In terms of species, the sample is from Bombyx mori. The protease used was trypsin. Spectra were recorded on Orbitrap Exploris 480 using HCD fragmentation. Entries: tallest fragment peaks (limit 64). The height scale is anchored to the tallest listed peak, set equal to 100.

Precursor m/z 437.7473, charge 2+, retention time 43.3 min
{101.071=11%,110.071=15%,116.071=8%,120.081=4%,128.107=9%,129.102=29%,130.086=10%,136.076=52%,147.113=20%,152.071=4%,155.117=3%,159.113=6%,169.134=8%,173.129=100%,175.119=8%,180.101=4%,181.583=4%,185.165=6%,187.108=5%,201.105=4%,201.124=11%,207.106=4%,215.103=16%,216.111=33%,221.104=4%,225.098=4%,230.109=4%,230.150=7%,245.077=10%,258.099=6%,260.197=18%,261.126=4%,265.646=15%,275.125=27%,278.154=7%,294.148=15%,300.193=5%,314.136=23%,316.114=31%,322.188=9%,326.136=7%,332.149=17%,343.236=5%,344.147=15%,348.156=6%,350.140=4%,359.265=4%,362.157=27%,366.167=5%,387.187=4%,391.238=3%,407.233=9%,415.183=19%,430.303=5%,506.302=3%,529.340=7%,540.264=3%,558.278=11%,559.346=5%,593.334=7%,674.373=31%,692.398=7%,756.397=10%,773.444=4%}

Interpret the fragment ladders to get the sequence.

The neutral mass of the precursor (m/z 437.7473, 2+) is 873.480 Da.

y ions, from the C-terminus, starting at water plus a proton (19.018):
y1 147.113: +128.095 = K
y2 260.197: +113.084 = L/I
y3 359.265: +99.068 = V
y4 430.303: +71.038 = A
y5 559.346: +129.043 = E
y6 674.373: +115.027 = D
y7 773.444: +99.071 = V
What remains between the final y ion and the whole peptide (MH+)? 101.04 = T

We match the spectrum to TVDEAVIK, calculated mass 873.481 Da. Telling L from I takes more than these masses.

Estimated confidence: confident
Fragment matches:
* 129.102 = y1-H2O
* 130.086 = y1-NH3
* 147.113 = y1
* 173.129 = a2
* 201.124 = b2
* 260.197 = y2
* 316.114 = int DEA
* 326.136 = int VDE-H2O
* 344.147 = int VDE
* 359.265 = y3
* 415.183 = int VDEA
* 430.303 = y4
* 559.346 = y5
* 674.373 = y6
* 773.444 = y7
Probably mixed in: HHSPVYSVIM[Oxidation]K, charge 3, m/z 438.56; its peaks: b2 275.125, y2 294.148, b3 362.157, y3 407.233, y4 506.302, b5 558.278, y5 593.334, y6 756.397